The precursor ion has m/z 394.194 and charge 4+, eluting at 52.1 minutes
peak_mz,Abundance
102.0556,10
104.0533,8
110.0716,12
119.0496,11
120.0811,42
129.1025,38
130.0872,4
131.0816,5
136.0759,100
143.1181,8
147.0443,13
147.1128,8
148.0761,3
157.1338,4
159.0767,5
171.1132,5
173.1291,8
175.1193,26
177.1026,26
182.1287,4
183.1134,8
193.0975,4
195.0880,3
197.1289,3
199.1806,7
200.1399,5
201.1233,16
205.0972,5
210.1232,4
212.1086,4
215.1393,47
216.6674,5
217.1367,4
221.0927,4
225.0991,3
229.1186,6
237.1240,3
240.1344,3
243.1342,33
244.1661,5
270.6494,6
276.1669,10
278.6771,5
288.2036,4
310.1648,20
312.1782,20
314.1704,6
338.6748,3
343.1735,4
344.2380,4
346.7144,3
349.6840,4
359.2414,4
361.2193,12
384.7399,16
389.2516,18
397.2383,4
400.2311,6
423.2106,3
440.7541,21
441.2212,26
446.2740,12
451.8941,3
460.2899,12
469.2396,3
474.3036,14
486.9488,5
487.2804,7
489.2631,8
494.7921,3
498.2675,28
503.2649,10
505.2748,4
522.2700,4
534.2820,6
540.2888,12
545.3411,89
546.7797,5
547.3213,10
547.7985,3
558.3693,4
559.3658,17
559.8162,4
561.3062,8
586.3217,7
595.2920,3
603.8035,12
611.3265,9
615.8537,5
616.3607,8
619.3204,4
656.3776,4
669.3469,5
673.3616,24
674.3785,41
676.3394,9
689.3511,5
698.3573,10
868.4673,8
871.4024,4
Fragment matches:
175.1193  y1
312.1782  y2
441.2212  y3
540.2888  y4
270.6494  y4^2+
611.3265  y5
698.3573  y6
349.6840  y6^2+
868.4673  y8
503.2649  y9^2+
546.7797  y10^2+
603.8035  y11^2+
451.8941  y12^3+
221.0927  b2
423.2106  y3-H2O
212.1086  y3-H2O^2+
595.2920  y11-NH3^2+
193.0975  a2
102.0556  Imm-E
110.0716  Imm-H
120.0811  Imm-F
136.0759  Imm-Y
Proposed sequence: YGFNSHGLSAVEHR (99%)
Calculated mass: 1572.7433 Da; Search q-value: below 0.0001; Source protein: Dihydroorotate dehydrogenase (quinone), mitochondrial (Dhodh, O35435); Residues: 146-159; Protein's organism: Mus musculus
Probable co-eluting peptide: LEALSVR (2+), giving b2 243.1342, b3 314.1704, y3 361.2193, y4 474.3036, y5 545.3411

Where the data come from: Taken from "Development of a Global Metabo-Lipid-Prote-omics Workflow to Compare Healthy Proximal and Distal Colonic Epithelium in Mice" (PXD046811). Material from Mus musculus was analysed. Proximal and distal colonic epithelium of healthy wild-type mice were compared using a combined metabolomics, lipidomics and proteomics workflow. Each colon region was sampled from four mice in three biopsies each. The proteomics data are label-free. Conditions of this sample: genotype: wild type; health: healthy. Protease used: trypsin. Setup: Q Exactive HF-X, HCD.